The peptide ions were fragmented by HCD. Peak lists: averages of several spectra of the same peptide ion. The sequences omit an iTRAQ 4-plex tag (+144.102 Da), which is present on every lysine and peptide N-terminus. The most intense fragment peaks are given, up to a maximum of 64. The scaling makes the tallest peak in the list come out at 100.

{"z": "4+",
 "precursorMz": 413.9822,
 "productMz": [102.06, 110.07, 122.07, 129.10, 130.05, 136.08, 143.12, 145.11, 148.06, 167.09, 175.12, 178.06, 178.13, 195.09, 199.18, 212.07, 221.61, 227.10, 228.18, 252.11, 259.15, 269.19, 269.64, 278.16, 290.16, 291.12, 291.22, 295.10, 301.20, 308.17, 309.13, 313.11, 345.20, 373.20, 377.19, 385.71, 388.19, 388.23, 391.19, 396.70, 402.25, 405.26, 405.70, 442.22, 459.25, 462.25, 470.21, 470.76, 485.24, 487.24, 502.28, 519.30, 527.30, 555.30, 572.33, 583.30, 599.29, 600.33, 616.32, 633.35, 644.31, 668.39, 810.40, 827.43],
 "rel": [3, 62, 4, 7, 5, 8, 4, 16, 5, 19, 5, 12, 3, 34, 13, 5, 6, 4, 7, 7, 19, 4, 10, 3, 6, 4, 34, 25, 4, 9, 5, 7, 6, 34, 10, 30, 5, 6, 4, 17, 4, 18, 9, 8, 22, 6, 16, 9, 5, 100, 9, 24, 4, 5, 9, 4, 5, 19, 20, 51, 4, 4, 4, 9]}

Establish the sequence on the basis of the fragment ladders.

Precursor m/z 413.9822 at 4+ works out to 1651.900 Da neutral mass.

y ladder (C-terminus first), start = water + proton (19.018):
y1 291.22: +272.20 = K(+144.10)
y2 405.26: +114.04 = N
y3 519.30: +114.04 = N
y4 633.35: +114.05 = N
y6 827.43: +194.08 = a gap that could be G + H
MH+ minus the last y ion: 825.48 = an unread stretch

Stepping through the b ions from the N-terminus, beginning from a proton (1.007):
b1 259.15: +258.14 = N with the terminal +144.10
b2 373.20: +114.05 = N
b3 487.24: +114.04 = N
b4 600.33: +113.09 = L/I

Given the precursor mass, the b ion at 600.33 and the y ion at 827.43 break bonds that are 226.15 apart: a mass that would fit L/I + L/I

The steps fix NNNL(226.15 Da)(194.08 Da)NNNK, where a mass stands for residues that they leave open. Each L may be isoleucine.

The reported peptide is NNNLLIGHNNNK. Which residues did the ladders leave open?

226.15 = LI (calculated 226.168)
194.08 = GH (calculated 194.080)
The whole peptide comes to 1651.900 Da, against 1651.900 measured.

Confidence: 99%
Fragment annotation: y1 = 291.22, y2 = 405.26, y3 = 519.30, y4 = 633.35, y5++ = 385.71, y6 = 827.43, y7++ = 470.76, y8++ = 527.30, b1 = 259.15, b2 = 373.20, b3 = 487.24, b4 = 600.33, y2-NH3 = 388.23, y3-NH3 = 502.28, y4-NH3 = 616.32, y5-NH3++ = 377.19, y6-NH3 = 810.40, y6-NH3++ = 405.70, y7-NH3++ = 462.25, b3-NH3 = 470.21, b4-NH3 = 583.30, a2 = 345.20, a3 = 459.25, a4 = 572.33, GH-CO internal = 167.09, GH internal = 195.09, HN internal = 252.11, IGH internal = 308.17, GHN internal = 309.13, Imm-H = 110.07, intact tag = 145.11